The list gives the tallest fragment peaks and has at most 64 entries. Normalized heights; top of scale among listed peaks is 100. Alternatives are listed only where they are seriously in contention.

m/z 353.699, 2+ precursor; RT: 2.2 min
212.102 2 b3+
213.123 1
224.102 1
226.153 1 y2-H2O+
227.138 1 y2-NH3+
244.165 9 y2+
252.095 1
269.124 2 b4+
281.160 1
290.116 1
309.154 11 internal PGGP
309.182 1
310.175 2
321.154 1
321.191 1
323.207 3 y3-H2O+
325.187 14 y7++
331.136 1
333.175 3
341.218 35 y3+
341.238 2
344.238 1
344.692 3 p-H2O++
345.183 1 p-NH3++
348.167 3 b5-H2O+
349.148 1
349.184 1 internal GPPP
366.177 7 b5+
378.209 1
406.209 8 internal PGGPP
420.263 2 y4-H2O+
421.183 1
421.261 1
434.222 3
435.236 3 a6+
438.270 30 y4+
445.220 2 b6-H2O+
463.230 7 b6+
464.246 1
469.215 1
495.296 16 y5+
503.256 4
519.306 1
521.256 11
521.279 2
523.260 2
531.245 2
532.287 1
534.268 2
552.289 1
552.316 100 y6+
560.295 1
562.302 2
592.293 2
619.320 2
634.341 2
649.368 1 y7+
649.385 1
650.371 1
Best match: GPGGPPPK (0.99)
Mods: none
Calculated mass: 705.3810 Da
Intensity explained: 80%
Cleavages seen: 6 of 7
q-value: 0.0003
Order not shown by the fragments: P7-K8

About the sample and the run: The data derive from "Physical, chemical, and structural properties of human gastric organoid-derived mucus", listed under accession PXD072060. Organisms in this study: Homo sapiens and Sus scrofa domesticus. The proteins underwent trypsin digestion. Instrument of acquisition: Bruker Daltonics timsTOF series.